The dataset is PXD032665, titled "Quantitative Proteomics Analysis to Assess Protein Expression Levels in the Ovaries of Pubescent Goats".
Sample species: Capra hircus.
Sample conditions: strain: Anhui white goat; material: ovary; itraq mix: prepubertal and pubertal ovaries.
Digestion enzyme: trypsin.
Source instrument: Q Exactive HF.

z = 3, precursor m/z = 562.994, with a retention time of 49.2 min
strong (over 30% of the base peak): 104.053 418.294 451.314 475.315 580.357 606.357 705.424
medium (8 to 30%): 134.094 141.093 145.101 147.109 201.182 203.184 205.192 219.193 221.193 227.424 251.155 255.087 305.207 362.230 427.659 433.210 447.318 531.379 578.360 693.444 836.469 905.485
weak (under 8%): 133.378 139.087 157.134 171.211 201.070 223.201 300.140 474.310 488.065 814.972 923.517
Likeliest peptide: [iTRAQ8plex]-GLMVMSAIEK[iTRAQ8plex]
Confidence in the match: 99%
Chemical formula: C60[13C]14H131N17[15N]2O20S2 | Calculated mass: 1685.9670 Da | Bonds covered: 8 of 9
Explained peaks:
y1	451.314
y2	580.357
y3	693.444
b1	362.230
b2	475.315
b3	606.357
b4	705.424
b5	836.469
b6-H2O	905.485
a2	447.318
a3	578.360
immonium M	104.053